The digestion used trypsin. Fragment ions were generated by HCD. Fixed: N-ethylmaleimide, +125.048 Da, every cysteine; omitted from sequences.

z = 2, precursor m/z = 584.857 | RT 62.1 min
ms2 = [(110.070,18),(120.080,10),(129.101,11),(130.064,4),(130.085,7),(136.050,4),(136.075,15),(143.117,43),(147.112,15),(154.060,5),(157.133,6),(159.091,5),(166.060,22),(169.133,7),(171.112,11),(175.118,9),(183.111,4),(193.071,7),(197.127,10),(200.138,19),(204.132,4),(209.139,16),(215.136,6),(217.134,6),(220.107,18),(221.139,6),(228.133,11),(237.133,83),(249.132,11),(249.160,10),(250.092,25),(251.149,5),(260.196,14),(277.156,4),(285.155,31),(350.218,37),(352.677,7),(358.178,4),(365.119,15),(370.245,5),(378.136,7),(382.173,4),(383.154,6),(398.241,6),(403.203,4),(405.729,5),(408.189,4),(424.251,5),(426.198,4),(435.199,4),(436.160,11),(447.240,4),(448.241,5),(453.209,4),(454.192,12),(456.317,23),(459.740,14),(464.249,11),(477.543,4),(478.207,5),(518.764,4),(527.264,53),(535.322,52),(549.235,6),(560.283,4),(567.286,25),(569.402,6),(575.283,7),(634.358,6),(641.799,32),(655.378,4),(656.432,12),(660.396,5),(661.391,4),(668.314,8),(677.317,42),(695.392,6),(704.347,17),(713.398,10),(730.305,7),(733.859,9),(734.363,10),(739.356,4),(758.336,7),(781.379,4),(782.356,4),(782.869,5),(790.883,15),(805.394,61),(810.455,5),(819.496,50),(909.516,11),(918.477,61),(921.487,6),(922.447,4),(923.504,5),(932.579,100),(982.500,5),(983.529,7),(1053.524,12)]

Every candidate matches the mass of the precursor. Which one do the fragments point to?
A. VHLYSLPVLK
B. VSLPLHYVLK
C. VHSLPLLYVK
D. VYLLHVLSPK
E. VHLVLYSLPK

Option A, VHLYSLPVLK. Matched ions (b and y): 14 for A, 6 for B, 4 for C, 2 for D and 6 for E.

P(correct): 99%
Labelled peaks: y1 = 147.112, y2 = 260.196, y4 = 456.317, y5 = 569.402, y6 = 656.432, y7 = 819.496, y8 = 932.579, y9(2+) = 535.322, b2 = 237.133, b3 = 350.218, b6 = 713.398, b7 = 810.455, b7(2+) = 405.729, b8 = 909.516, y1-H2O = 129.101, y1-NH3 = 130.085, b6-H2O = 695.392, a2 = 209.139, H immonium = 110.070, Y immonium = 136.075